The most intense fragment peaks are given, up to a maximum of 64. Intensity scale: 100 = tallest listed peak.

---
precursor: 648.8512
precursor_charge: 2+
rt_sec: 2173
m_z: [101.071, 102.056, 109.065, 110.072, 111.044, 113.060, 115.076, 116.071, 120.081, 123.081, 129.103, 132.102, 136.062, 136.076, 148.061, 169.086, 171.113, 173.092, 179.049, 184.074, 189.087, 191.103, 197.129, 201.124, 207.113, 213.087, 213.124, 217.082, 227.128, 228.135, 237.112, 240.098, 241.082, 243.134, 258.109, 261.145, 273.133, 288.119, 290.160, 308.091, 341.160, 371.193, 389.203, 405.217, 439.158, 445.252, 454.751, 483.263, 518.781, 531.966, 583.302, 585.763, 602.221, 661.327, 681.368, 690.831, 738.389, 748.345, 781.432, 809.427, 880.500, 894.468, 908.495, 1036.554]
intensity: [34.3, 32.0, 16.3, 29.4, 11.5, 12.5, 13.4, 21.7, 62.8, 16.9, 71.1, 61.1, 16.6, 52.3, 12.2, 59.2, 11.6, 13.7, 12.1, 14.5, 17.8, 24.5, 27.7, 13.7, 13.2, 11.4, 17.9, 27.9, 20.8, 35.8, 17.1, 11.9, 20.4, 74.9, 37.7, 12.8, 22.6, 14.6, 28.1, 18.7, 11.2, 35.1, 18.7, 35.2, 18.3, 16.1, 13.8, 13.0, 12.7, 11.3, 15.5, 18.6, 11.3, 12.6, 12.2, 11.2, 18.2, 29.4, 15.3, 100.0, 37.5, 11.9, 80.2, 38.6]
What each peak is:
b9	809.427
b10	908.495
y2-H2O	243.134
y1	132.102
b11	1036.554
int(GEA)	258.109
a10	880.500
int(GAV)	228.135
b9 2+	405.217
y3-H2O	371.193
immonium Q	101.071
immonium E	102.056
b2	197.129
y3	389.203
b8	738.389
b12 2+	583.302
a9	781.432
b10 2+	454.751
y2	261.145
b11 2+	518.781
b7	681.368
int(GEA-H2O)	240.098
Peptide: VPRGEAAGAVQEL
Conf.: 99%
Modifications: none
Precursor mass error: +3.5 ppm
From protein: ProSAAS (Pcsk1n, Q9QXV0)
Protein positions: 63-75
Taxon: Mus musculus

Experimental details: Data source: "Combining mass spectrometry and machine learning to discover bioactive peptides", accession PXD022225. The sample was prepared from Mus musculus. Sample conditions: material: brain; strain: C57BL/KS; genotype: Lepr db/+; health: lean control; time: age 15 weeks. Keep in mind that nobody digested this sample with a protease before measuring it. The spectra were recorded with HCD fragmentation.